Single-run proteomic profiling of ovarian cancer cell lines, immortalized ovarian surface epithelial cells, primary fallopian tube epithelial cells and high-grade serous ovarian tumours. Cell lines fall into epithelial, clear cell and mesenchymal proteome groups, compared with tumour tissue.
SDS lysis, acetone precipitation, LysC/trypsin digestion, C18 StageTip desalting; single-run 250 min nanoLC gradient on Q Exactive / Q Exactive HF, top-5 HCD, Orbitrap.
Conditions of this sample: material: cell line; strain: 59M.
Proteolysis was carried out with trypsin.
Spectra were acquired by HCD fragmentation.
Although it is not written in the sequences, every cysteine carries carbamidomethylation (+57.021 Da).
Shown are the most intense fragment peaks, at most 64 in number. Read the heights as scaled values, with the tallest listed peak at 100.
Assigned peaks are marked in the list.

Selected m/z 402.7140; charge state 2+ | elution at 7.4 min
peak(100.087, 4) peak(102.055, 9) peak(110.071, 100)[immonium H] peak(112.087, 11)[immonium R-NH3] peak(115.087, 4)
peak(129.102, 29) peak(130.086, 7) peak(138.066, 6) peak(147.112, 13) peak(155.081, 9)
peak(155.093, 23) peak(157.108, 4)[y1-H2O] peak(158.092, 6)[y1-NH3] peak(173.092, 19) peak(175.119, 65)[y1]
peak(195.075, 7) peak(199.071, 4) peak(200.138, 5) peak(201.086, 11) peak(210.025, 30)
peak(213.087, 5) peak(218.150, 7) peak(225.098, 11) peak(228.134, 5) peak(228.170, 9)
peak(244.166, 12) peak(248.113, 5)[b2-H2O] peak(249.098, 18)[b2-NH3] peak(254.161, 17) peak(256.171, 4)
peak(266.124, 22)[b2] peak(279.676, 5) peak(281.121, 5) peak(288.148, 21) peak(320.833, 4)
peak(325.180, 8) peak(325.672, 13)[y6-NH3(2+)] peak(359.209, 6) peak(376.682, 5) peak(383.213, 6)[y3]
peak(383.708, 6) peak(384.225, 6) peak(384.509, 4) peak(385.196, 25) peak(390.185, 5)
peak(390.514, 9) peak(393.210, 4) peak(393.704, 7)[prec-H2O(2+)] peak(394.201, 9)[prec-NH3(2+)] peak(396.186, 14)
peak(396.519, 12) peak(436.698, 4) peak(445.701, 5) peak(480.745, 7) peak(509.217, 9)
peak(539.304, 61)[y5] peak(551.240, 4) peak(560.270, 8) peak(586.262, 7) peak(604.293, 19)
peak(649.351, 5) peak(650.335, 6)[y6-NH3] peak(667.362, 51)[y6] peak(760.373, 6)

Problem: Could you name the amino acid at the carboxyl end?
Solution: Arginine, R.

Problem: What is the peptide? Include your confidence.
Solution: HQGVHAR
P(correct): 90%

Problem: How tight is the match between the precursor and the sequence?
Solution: The calculated m/z equals 402.7148; accordingly, the error equals -2.0 ppm.

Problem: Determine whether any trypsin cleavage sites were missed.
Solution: No, none.

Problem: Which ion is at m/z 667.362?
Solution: Peak m/z 667.362 -> y6: the last 6 residues (QGVHAR), charge 1+.

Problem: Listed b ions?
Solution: b2.